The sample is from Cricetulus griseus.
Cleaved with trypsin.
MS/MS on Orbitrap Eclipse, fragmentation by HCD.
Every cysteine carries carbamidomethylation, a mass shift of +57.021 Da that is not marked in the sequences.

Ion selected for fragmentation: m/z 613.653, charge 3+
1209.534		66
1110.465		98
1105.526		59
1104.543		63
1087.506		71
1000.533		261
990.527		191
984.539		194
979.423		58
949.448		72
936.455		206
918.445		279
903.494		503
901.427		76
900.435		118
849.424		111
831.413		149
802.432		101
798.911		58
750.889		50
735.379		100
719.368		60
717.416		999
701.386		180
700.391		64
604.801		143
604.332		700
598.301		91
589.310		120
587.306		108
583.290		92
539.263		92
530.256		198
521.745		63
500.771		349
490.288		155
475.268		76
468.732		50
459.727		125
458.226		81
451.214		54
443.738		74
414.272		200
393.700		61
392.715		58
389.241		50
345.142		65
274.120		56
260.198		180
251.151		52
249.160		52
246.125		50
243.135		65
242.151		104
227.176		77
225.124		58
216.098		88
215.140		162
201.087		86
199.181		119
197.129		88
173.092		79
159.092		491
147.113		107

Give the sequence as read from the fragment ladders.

The precursor appears at m/z 613.653 with charge 3+; its neutral mass is 1837.937 Da.

Take water plus a proton (19.018) as the start and read the y series from the C-terminus:
y1 147.113: +128.095 = K
y2 260.198: +113.085 = L/I
y3 389.241: +129.043 = E
y4 490.288: +101.047 = T
y5 604.332: +114.044 = N
y6 717.416: +113.084 = L/I
y7 903.494: +186.078 = W
y8 990.527: +87.033 = S
Last y ion to MH+: 848.42 = an unassigned stretch

In the b series, reading runs from the N-terminus and begins at a proton (1.007):
b2 243.135: +242.128 = possibly E + L/I, or K + N (order not shown)
b(n) 735.379: +492.244 = an unassigned stretch
b(n) 849.424: +114.045 = N
b(n) 936.455: +87.031 = S

Result: <242.128><492.244>NSWLNTELK, incomplete where a mass is shown. Read L as L or I.

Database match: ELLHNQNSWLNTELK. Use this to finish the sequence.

- EL: calculated 242.127, observed 242.128
- LHNQ: calculated 492.244, observed 492.244
Peptide mass: 1837.932 Da (calculated).

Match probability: 99%
Marked peaks:
147.113 y1+
159.092 immonium W
199.181 int(LL-CO)
215.140 a2+
216.098 int(NT)
225.124 b2-H2O+
227.176 int(LL)
243.135 b2+
246.125 int(SW-CO)
251.151 int(LH)
260.198 y2+
274.120 int(SW)
345.142 int(NTE)
389.241 y3+
443.738 y7-NH3++
458.226 int(LNTE)
459.727 b8-H2O++
468.732 b8++
475.268 b4-H2O+
490.288 y4+
587.306 y5-NH3+
589.310 b5-H2O+
604.332 y5+
700.391 y6-NH3+
717.416 y6+
735.379 b6+
798.911 y13++
831.413 b7-H2O+
849.424 b7+
903.494 y7+
918.445 b8-H2O+
936.455 b8+
990.527 y8+